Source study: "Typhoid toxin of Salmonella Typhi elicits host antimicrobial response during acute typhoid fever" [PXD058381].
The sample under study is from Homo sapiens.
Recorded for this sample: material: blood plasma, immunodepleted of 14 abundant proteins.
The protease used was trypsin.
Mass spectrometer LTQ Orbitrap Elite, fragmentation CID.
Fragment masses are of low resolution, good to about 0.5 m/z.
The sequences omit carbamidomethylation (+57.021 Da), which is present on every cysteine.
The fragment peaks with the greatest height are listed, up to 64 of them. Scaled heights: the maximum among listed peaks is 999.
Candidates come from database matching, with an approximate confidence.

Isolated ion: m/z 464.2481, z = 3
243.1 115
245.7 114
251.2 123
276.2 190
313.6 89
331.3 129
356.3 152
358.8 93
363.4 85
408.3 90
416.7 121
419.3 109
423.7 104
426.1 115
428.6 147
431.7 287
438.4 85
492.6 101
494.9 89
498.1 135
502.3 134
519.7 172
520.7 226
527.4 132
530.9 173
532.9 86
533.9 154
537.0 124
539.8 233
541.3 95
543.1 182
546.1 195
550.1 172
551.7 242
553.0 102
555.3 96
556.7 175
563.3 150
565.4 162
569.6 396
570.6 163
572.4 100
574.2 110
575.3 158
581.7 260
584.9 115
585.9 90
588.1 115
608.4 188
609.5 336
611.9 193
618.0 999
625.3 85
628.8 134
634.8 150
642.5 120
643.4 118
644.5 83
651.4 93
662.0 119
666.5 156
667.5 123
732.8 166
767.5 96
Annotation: y10++ at 569.6 | y11++ +P at 618.0 | b4 at 408.3 | b5 +F at 555.3 | b10++ at 565.4
Candidates, best first:
- RPPGFSPFRSSR (0.99)
Elemental formula: C62H95N21O16 | Matched intensity: 17% | Taxon: Homo sapiens | Precursor neutral mass: 1389.722 Da